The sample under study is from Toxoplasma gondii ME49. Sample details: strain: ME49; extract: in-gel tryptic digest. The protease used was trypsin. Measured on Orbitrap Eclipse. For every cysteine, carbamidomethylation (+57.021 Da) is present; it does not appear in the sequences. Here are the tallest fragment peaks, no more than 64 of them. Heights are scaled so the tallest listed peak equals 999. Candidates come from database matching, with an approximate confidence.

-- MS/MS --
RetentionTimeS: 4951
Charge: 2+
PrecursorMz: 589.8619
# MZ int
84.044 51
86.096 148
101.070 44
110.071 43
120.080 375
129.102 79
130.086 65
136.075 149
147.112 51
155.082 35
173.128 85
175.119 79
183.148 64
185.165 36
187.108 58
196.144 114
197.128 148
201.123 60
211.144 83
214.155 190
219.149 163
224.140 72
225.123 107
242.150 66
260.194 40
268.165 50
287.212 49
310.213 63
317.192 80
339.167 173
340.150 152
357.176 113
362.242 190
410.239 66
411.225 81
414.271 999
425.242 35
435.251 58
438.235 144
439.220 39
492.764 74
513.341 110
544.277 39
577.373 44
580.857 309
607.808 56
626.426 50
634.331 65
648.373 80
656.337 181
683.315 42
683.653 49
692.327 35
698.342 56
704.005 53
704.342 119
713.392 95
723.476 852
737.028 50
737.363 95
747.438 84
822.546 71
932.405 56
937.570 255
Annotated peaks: y1 at 147.11, y2 at 260.19, y4 at 414.27, y5 at 513.34, y6 at 626.43, y7 at 723.48, y7^2 at 362.24, y8 at 822.55, y9 at 937.57, b2 at 242.15, b3 at 357.18, y1-18 at 129.10, y1-17 at 130.09, b2-18 at 224.14, b2-17 at 225.12, b3-18 at 339.17, b3-17 at 340.15, b4-18 at 438.24, b4-17 at 439.22, b6-18 at 648.37, b7-18 at 747.44, a1 at 101.07, a2 at 214.16, parent-18^2 at 580.86, int PG at 155.08, int PL-28 at 183.15, int VP at 197.13, int PL at 211.14, int PGL at 268.17, int VPL at 310.21, int LDVP at 425.24, int PLVPGL at 577.37, Imm-Q-17 at 84.04, Imm-L/I at 86.10
Putative IDs:
1. QLDVPLVPGLK: 99%
Modified residues: none
Chemical formula: C55H95N13O15
Precursor mass error: +1.9 ppm
Explained intensity: 66%
Measured neutral mass: 1177.709 Da